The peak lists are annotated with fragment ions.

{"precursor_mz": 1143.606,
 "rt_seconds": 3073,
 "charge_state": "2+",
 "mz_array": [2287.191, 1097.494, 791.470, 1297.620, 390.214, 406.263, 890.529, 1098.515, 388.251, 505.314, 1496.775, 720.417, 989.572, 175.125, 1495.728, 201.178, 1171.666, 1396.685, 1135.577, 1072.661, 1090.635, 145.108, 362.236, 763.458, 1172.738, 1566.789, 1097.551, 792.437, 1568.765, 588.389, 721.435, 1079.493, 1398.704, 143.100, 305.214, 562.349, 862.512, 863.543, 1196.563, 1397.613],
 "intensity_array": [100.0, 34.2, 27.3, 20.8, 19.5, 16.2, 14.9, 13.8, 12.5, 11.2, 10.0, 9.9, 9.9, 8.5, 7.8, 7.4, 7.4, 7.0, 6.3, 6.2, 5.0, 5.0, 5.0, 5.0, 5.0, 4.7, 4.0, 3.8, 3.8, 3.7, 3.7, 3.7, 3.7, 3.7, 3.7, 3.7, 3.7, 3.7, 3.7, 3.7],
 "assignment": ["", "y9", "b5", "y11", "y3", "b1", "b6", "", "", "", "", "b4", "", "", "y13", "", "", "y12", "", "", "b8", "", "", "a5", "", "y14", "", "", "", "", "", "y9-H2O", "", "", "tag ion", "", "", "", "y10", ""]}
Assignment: [iTRAQ8plex]-TVTNAVVTVPAYFNDSQR (0.90)
Modifications: an iTRAQ 8-plex tag on the N-terminus; Backbone bonds with an ion: 8 of 17; Species: Homo sapiens; Measured neutral mass: 2285.197 Da; Order taken from the database: V2-N4, P10-D15, S16-R18

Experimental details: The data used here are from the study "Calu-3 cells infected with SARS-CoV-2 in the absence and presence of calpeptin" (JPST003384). The sample material stems from Homo sapiens. Sample conditions: strain: Calu-3; material: cells. Protein digestion was performed with trypsin. Tandem mass spectra were obtained on TripleTOF 5600.